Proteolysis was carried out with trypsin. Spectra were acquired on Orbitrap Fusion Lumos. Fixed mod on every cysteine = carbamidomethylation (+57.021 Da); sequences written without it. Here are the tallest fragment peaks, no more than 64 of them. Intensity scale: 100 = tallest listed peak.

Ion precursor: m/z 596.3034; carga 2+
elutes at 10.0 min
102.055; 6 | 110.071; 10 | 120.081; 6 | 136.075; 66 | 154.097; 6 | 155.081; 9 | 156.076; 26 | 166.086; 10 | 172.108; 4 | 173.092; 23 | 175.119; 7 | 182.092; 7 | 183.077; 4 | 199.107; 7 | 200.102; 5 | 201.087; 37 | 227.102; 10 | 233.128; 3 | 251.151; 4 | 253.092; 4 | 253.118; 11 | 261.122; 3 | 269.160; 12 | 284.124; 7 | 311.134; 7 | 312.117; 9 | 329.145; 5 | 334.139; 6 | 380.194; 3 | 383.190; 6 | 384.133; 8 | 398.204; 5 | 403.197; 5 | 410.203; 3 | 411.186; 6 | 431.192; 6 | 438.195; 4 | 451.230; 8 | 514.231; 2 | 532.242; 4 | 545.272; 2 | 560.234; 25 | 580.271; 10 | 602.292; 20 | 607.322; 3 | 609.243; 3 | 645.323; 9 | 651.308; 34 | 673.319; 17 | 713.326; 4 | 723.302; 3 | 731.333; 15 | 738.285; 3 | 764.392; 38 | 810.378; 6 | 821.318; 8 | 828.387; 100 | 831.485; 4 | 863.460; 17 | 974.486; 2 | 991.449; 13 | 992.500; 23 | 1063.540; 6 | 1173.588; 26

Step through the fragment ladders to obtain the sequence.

The precursor has m/z 596.3034 and charge 2+, which gives a neutral mass of 1190.592 Da.

Reading from the C-terminal end, the y series starts at water plus a proton (19.018):
y1 175.119: +156.101 = R
y3 451.230: +276.111 = possibly E + F (order not shown)
y4 580.271: +129.041 = E
y5 651.308: +71.037 = A
y6 764.392: +113.084 = L/I
y7 863.460: +99.068 = V
y8 992.500: +129.040 = E
y9 1063.540: +71.040 = A
The whole peptide (MH+) lies 128.06 above the last y ion, matching Q

The b series goes from the N-terminus, and its starting value is a proton (1.007):
b2 200.102: +199.095 = possibly A + Q (order not shown)
b3 329.145: +129.043 = E

Result: QAEVLAE[gap 276.111]R, incomplete where a mass is shown. Mass does not tell L from I, so L stands for either.

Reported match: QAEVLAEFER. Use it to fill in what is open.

- FE: calculated 276.111, observed 276.111
Its calculated mass is 1190.593 Da, and the precursor gives 1190.592.

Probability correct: 0.99
Ions assigned: y1 at 175.119, y3 at 451.230, y4 at 580.271, y5 at 651.308, y6 at 764.392, y7 at 863.460, y8 at 992.500, y9 at 1063.540, b2 at 200.102, b3 at 329.145, y8-H2O at 974.486, b2-H2O at 182.092, b2-NH3 at 183.077, b3-H2O at 311.134, b3-NH3 at 312.117, b4-H2O at 410.203, b4-NH3 at 411.186, a2 at 172.108, imm. E at 102.055, imm. F at 120.081